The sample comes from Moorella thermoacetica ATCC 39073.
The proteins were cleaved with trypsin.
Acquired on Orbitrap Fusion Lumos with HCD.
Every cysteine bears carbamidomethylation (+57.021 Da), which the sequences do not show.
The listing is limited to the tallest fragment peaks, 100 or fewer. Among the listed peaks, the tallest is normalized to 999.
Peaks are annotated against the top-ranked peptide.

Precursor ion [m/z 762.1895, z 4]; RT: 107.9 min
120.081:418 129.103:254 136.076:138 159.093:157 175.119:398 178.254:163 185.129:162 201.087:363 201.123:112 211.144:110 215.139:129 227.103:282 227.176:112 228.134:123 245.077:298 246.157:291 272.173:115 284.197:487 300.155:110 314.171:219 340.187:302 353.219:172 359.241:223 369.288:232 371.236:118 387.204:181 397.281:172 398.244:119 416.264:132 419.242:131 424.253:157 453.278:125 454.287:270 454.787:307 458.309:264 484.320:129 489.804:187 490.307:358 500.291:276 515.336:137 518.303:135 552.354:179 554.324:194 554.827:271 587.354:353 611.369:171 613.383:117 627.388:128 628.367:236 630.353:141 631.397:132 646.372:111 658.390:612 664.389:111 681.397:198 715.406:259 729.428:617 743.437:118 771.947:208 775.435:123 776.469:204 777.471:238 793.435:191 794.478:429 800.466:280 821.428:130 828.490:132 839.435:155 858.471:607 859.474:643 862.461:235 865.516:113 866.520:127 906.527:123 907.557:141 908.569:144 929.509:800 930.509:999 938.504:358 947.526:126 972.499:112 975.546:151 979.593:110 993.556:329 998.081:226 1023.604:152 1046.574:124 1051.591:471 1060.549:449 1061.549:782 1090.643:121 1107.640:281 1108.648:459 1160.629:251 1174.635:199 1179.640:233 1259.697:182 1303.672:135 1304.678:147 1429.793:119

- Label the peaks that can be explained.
  175.119: y1 +R | 628.367: y5 | 775.435: y6 +F | 862.461: y7 +S | 975.546: y8 +L | 1046.574: y9 +A | 1160.629: y10 +N | 1259.697: y11 +V | 630.353: y11++ | 1429.793: y13 +AV | 715.406: y13++ | 771.947: y14++ +L | 828.490: y15++ +L | 998.081: y18++ +PEL | 839.435: b8 | 938.504: b9 +V | 1051.591: b10 +L | 821.428: b8-H2O | 800.466: b15-NH3++ | 1023.604: a10 | 120.081: F immonium

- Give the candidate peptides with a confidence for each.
  EQGRPAVTVLPELLLAVVNALSFPKPMR
Estimated probability: 99%
Alternative assignments: none
Further peaks fit a co-eluting peptide: EIKPAAAIIAEIMAEAAEVIAR [z=3] - 246.157: y2 | 359.241: y3 | 458.309: y4 | 587.354: y5 | 658.390: y6 | 681.397: b7 | 729.428: y7 | 794.478: b8 | 858.471: y8 | 929.509: y9 | 1060.549: y10 | 1107.640: b11